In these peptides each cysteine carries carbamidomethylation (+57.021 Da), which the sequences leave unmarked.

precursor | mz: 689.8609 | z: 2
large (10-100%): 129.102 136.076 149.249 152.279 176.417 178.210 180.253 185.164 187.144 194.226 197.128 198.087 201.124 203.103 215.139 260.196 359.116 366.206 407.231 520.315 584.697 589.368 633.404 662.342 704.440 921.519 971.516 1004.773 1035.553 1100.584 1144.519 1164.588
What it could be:
* ITEDSEALLM(+15.99)IK (confidence 99%)
Cleavages seen: 7 of 11
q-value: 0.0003
Source protein: Uncharacterized protein LOC113500622 (LOC113500622, A0A7E5WAQ2)
Protein positions: 82-93
Taxon: Trichoplusia ni
Neutral mass: 1377.707 Da
Order taken from the database: I1-T2, D4-E6, I11-K12
Assigned peaks:
y1-H2O	129.102
a2	187.144
b2-H2O	197.128
b2	215.139
y2	260.196
y3	407.231
y4	520.315
y5	633.404
y6	704.440
y9	1035.553
y10-CH4SO	1100.584
y10	1164.588

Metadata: The study covers Spodoptera frugiperda and Trichoplusia ni. Conditions of this sample: strain: High Five; material: cells; extract: tryptic peptides, high pH reversed-phase prefractionated; method: MaxQuant Andromeda peak list, HCD FTMS. Enzyme used for proteolysis: trypsin. The peak lists were processed by MaxQuant, which moves fragments of known charge to their 1+ m/z.